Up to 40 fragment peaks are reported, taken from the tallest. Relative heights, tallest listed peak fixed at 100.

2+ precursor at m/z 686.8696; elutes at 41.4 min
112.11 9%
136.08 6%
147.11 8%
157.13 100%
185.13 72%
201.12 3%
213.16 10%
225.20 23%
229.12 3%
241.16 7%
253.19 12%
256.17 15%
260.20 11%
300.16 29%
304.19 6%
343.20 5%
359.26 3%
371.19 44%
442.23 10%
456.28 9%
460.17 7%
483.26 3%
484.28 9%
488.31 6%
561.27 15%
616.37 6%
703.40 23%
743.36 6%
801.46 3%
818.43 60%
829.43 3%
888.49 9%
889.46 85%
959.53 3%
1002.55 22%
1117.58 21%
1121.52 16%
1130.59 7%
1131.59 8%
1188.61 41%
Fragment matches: 147.11 y1, 260.20 y2, 359.26 y3, 488.31 y4, 616.37 y5, 703.40 y6, 818.43 y7, 889.46 y8, 1002.55 y9, 1117.58 y10, 1188.61 y11, 185.13 b2, 256.17 b3, 371.19 b4, 484.28 b5, 343.20 y6-H2O²⁺, 157.13 a2, 456.28 a5, 201.12 int. DL-CO, 213.16 int. VL, 229.12 int. DL, 300.16 int. IAD, 460.17 int. N(deam)SQE
Candidate: AIADLAN(deam)SQEVLK
Certainty: confident
Mods: deamidation on N7
Calculated monoisotopic mass: 1371.7246 Da
Error: +0.1 ppm
Matched intensity: 80%
From protein: Sll0180 protein (sll0180, Q55776)
Species: Synechocystis sp.
Precursor neutral mass: 1371.725 Da

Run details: Source organism: Synechocystis sp. PCC 6803 substr. GT-I. Conditions of this sample: strain: PCC 6803 substrain GT-I; material: cells; medium: BG-11; setting: turbidostat photobioreactor, artificial day-night light regime, 7% CO2. Peptides were generated by digestion with trypsin. Acquired on Q Exactive HF with HCD.